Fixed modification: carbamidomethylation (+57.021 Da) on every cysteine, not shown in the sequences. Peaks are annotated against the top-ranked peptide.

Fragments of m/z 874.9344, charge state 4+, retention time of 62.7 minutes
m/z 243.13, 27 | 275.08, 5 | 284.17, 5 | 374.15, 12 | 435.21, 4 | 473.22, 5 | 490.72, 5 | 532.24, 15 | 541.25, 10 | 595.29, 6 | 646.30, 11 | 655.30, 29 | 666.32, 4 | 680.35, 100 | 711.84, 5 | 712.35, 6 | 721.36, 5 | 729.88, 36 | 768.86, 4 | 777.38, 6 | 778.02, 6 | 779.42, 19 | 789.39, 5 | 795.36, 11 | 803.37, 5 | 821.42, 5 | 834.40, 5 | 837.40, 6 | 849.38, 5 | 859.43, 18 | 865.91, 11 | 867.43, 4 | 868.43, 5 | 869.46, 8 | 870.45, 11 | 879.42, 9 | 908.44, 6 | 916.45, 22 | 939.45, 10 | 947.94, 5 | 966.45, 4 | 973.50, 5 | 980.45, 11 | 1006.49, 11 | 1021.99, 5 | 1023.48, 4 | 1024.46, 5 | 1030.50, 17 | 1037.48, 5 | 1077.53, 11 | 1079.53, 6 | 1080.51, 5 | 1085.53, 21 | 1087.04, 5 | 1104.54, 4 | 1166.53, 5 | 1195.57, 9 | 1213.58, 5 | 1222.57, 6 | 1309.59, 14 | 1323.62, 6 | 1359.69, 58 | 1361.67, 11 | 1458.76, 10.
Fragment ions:
m/z 284.17: y2 +HK
m/z 869.46: y7
m/z 1359.69: y12
m/z 680.35: y12++
m/z 1458.76: y13 +V
m/z 729.88: y13++
m/z 779.42: y14++ +V
m/z 859.43: y15++ +C
m/z 916.45: y16++ +N
m/z 1030.50: y18++ +DL
m/z 1087.04: y19++ +L
m/z 243.13: b2 +IE
m/z 837.40: b8
m/z 908.44: b9 +A
m/z 1037.48: b10 +E
m/z 1222.57: b12 +GQ
m/z 1323.62: b13 +T
m/z 1021.99: y18-NH3++
m/z 275.08: internal NC
m/z 374.15: internal NCV
m/z 473.22: internal NCVV
Suggested sequence: IEPSSSHVAEGQTLDLNCVVPGQAHAQVTWHK isolated at M+1 (0.90)
Explained intensity: 53%
Observed mass: 3495.708 Da (M+1 peak)

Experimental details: The sample was prepared from Homo sapiens. Cleaved with trypsin. Fragmentation was done with HCD.